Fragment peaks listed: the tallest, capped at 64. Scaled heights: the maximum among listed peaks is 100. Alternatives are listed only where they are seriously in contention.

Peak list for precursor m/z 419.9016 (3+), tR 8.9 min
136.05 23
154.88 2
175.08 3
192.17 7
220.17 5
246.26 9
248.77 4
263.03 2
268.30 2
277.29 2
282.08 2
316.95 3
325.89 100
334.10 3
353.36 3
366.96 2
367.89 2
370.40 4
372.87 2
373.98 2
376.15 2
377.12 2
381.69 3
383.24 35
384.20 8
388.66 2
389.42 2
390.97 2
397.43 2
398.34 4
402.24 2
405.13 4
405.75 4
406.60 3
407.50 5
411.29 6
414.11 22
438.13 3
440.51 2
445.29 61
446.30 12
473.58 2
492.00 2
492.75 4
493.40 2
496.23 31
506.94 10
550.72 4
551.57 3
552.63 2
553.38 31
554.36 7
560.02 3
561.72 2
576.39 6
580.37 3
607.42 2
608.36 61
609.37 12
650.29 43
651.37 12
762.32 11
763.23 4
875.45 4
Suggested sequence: (+229.16)-SQYPGLHAR (99%)
Modifications: a TMT 6/10/11-plex tag on the N-terminus
Calculated mass: 1256.6829 Da
Precursor mass error: +0.1 ppm
Matched intensity: 81%
Measured neutral mass: 1256.683 Da
Order not fixed by the main ion series: S1-Q2
Interpreted peaks: [(325.89, "y6²⁺"), (445.29, "b2"), (608.36, "b3"), (650.29, "y6"), (383.24, "y3"), (553.38, "y5"), (496.23, "y4"), (136.05, "imm. Y"), (414.11, "parent-H2O³⁺"), (651.37, "y6 M+1"), (609.37, "b3 M+1"), (446.30, "b2 M+1"), (762.32, "b5"), (506.94, "b7²⁺"), (246.26, "y2"), (384.20, "y3 M+1"), (554.36, "y5 M+1"), (763.23, "b5 M+1"), (875.45, "b6"), (248.77, "y4²⁺"), (580.37, "a3"), (353.36, "b4²⁺"), (381.69, "b5²⁺"), (175.08, "y1")]

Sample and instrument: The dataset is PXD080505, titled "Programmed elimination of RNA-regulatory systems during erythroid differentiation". Organisms in this study: Homo sapiens and Mus musculus. Sample details: material: sorted blood reticulocytes; method: TMT multiplexed, SPS-MS3 with FAIMS; fraction: BPRP fraction 02. Cleaved with trypsin. Note that fragmentation was by CID. Expect fragment mass errors of up to 0.5 m/z.